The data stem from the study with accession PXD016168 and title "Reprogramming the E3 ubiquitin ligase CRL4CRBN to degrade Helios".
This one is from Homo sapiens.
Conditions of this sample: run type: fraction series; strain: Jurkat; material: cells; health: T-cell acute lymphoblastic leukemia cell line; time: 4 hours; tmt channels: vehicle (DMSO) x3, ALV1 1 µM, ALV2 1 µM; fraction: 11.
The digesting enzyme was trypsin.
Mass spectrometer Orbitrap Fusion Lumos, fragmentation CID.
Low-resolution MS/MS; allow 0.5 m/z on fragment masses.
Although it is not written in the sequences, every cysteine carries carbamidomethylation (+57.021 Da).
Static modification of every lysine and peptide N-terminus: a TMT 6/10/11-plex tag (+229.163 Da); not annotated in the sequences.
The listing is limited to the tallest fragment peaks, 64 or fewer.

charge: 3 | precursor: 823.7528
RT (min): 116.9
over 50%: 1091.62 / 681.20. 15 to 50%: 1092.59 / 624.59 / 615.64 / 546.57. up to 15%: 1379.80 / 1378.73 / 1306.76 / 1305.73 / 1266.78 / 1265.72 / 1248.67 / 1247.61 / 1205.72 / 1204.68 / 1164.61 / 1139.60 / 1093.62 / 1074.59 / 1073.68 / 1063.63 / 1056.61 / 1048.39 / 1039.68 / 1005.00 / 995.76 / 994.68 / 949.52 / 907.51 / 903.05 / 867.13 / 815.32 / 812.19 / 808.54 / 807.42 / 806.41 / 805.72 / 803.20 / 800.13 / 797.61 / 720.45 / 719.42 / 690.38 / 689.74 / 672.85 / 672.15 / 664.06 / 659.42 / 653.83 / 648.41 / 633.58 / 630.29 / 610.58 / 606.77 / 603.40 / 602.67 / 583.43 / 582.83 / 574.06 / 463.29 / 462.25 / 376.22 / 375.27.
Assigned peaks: 375.27: y3, 462.25: y4, 648.41: y5, 719.42: y6, 806.41: y7, 1091.62: y10, 546.57: y10^2+, 1204.68: y11, 1305.73: y12, 949.52: b8, 1164.61: b10, 633.58: b11^2+, 1378.73: b12, 1247.61: b11-H2O, 624.59: b11-H2O^2+, 681.20: b12-H2O^2+, 867.13: b16-H2O^2+, 463.29: y4 13C, 807.42: y7 13C, 1306.76: y12 13C
Leading candidate: NSGSSSSLNTTLPSTSAWSSIR (0.99)
Modified residues: only the fixed ones | Molecular formula: C100[13C]4H170N29[15N]O39 | Calculated mass: 2468.2346 Da | Precursor error: +0.8 ppm | Explained intensity: 52% | Protein: Trinucleotide repeat-containing gene 6A protein (TNRC6A, Q8NDV7) | Observed mass: 2468.237 Da